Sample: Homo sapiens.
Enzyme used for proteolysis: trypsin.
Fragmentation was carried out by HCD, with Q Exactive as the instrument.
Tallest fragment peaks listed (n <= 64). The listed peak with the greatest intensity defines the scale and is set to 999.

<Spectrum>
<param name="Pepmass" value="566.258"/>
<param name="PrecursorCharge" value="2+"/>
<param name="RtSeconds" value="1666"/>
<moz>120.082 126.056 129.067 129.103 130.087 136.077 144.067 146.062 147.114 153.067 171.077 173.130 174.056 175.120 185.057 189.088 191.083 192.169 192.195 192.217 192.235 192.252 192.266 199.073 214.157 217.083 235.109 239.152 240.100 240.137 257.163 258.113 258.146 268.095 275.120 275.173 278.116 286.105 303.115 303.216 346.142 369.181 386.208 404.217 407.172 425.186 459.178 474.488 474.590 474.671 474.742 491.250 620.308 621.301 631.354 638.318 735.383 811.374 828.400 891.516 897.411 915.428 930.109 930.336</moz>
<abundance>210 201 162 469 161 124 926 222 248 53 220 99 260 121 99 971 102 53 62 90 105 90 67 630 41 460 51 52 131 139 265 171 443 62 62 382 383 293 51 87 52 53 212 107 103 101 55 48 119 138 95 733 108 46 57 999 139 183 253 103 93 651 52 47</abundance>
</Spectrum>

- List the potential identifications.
  DTSW(kyn)FSEQK 0.90

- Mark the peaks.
  120.082 (immonium F) | 129.103 (y1-H2O) | 130.087 (y1-NH3) | 147.114 (y1) | 189.088 (a2) | 199.073 (b2-H2O) | 217.083 (b2) | 235.109 (FS internal) | 257.163 (y2-H2O) | 258.146 (y2-NH3) | 275.173 (y2) | 278.116 (SW(kyn) internal) | 286.105 (b3-H2O) | 386.208 (y3-H2O) | 404.217 (y3) | 407.172 (SW(kyn)F-H2O internal) | 425.186 (SW(kyn)F internal) | 491.250 (y4) | 620.308 (y5-H2O) | 638.318 (y5) | 811.374 (y6-NH3) | 828.400 (y6) | 897.411 (y7-H2O) | 915.428 (y7)

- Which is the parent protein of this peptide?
  Protein SLX4IP (SLX4IP, Q5VYV7), residues 29 to 37.

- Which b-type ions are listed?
  b2.